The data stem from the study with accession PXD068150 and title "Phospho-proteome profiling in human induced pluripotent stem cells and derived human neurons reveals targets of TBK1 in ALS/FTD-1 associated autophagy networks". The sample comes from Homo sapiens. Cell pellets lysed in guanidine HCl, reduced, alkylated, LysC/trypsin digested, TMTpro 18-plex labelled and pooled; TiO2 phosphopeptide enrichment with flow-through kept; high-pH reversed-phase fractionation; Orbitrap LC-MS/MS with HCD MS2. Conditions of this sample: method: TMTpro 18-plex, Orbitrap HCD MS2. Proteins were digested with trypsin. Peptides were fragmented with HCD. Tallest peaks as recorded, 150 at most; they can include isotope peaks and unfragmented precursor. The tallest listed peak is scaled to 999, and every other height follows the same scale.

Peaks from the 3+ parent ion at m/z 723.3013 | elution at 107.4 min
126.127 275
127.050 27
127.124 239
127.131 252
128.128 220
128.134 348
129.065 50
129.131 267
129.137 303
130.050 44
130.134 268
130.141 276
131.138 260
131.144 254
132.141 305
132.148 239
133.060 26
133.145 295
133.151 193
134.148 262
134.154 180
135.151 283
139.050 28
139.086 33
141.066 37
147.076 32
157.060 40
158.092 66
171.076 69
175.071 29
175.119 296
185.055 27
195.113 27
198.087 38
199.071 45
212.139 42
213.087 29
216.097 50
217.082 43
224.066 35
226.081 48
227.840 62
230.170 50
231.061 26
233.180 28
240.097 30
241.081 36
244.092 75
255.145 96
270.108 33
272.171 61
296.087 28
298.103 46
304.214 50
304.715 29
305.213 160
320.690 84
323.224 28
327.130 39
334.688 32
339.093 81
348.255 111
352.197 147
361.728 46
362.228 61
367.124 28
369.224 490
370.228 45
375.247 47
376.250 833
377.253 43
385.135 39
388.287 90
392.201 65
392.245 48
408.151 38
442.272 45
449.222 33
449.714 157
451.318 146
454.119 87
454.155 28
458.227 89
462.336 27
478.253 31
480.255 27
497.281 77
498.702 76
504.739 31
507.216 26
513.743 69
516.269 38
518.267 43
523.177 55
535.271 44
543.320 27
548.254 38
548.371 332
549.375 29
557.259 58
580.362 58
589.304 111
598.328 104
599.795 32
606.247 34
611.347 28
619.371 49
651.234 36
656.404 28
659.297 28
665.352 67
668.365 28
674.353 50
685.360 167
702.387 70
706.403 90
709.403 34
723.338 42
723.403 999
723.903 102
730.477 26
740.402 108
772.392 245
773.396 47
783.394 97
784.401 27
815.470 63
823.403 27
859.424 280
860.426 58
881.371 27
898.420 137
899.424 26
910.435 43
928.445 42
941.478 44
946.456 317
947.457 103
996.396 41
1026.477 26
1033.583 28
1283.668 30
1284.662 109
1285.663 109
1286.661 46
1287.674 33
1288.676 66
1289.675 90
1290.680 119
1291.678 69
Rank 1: [+304.2071]-APS[+79.9663]S[+79.9663]GDDQSSSSTQPPR (very strong, 99%)
Modifications: a TMTpro tag on the N-terminus, phosphorylation on S3 and phosphorylation on S4
Elemental formula: C74[13C]7H133N23[15N]2O40P2
Precursor mass error: +1.3 ppm
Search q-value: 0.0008
Residues whose order the peaks leave open: P2-Q8
Matched peaks: 376.250 b1, 369.224 y3, 128.134 tag reporter, 946.456 y9, 132.141 tag reporter, 129.137 tag reporter, 175.119 y1, 133.145 tag reporter, 135.151 tag reporter, 859.424 y8, 130.141 tag reporter, 126.127 tag reporter, 130.134 tag reporter, 129.131 tag reporter, 134.148 tag reporter, 131.138 tag reporter, 131.144 tag reporter, 127.131 tag reporter, 772.392 y7, 132.148 tag reporter, 127.124 tag reporter, 128.128 tag reporter, 133.151 tag reporter, 134.154 tag reporter, 685.360 y6, 305.213 whole tag, 352.197 y3-NH3, 348.255 a1, 598.328 y5, 947.457 y9 M+1, 255.145 y2-NH3, 497.281 y4, 244.092 int(DQ), 158.092 y1-NH3, 272.171 y2, 860.426 y8 M+1, 216.097 int(QS), 773.396 y7 M+1, 370.228 y3 M+1, 377.253 b1 M+1, 928.445 y9-H2O, 996.396 b7-H3PO4, 157.060 int(SS-H2O), 198.087 int(QS-H2O), 147.076 int(SS-CO), 175.071 int(SS), 195.113 int(PP), 881.371 b6-H3PO4, 480.255 y4-NH3, 231.061 int(DD)